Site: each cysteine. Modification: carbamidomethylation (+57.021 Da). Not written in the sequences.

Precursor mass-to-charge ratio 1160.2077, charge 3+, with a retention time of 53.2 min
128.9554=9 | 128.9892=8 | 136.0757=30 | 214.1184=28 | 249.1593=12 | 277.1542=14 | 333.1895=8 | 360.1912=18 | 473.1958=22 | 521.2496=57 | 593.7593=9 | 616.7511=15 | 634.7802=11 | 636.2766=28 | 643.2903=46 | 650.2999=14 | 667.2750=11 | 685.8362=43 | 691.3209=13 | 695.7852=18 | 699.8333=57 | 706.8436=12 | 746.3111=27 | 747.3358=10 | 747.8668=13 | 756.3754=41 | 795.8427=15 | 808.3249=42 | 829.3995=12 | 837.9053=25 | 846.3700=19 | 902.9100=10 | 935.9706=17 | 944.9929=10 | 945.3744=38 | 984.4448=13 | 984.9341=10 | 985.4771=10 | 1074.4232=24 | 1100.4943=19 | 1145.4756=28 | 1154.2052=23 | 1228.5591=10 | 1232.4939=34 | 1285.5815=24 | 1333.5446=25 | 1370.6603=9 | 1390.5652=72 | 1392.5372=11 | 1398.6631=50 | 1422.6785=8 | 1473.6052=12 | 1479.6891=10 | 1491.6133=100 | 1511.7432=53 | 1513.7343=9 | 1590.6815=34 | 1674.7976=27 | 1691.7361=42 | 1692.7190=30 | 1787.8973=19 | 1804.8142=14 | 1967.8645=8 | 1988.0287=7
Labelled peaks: {"y(3) +TGR": 333.19, "y(5) +GM": 521.25, "y(6) +D": 636.28, "y(8) +GD": 808.32, "y(9) +H": 945.37, "y(9)²⁺": 473.20, "y(10) +E": 1074.42, "y(11) +A": 1145.48, "y(12) +S": 1232.49, "y(12)²⁺": 616.75, "y(13) +T": 1333.54, "y(13)²⁺": 667.28, "y(14) +G": 1390.57, "y(14)²⁺": 695.79, "y(15) +T": 1491.61, "y(15)²⁺": 746.31, "y(16) +V": 1590.68, "y(16)²⁺": 795.84, "y(17) +T": 1691.74, "y(17)²⁺": 846.37, "y(18) +L": 1804.81, "y(18)²⁺": 902.91, "y(19) +Y": 1967.86, "y(19)²⁺": 984.44, "b(2) +VN": 214.12, "b(9)": 985.48, "b(10) +D": 1100.49, "b(11) +Q": 1228.56, "b(12) +G": 1285.58, "b(12)²⁺": 643.29, "b(13) +I": 1398.66, "b(13)²⁺": 699.83, "b(14) +L": 1511.74, "b(14)²⁺": 756.38, "b(15) +Y": 1674.80, "b(15)²⁺": 837.91, "b(16) +L": 1787.90, "b(18) +TV": 1988.03, "b(28)²⁺": 1479.69, "y(15)-H2O": 1473.61, "b(12)-NH3²⁺": 634.78, "b(13)-NH3²⁺": 691.32, "b(14)-NH3²⁺": 747.87, "b(15)-NH3²⁺": 829.40, "b(17)-H2O²⁺": 935.97, "a(13)": 1370.66, "parent-H2O³⁺": 1154.21, "int(LY-CO)": 249.16, "int(LY)": 277.15, "imm(Y)": 136.08}
Best match: VNVNTGDREDQGILYLTVTGTSAEHGDDGMTGR
Confidence in the match: very high, 99%
Mass error: -1.5 ppm
Intensity explained: 87%
Bonds covered: 21 of 32
Observed mass: 3477.601 Da

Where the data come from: The sample: organism: Metallosphaera javensis and Candidatus Micrarchaeota ARM-1; material: whole cells; treatment: co-culture with symbiont ARM-1. Enzyme used for proteolysis: trypsin. Acquisition details: instrument Orbitrap Exploris 480, fragmentation HCD.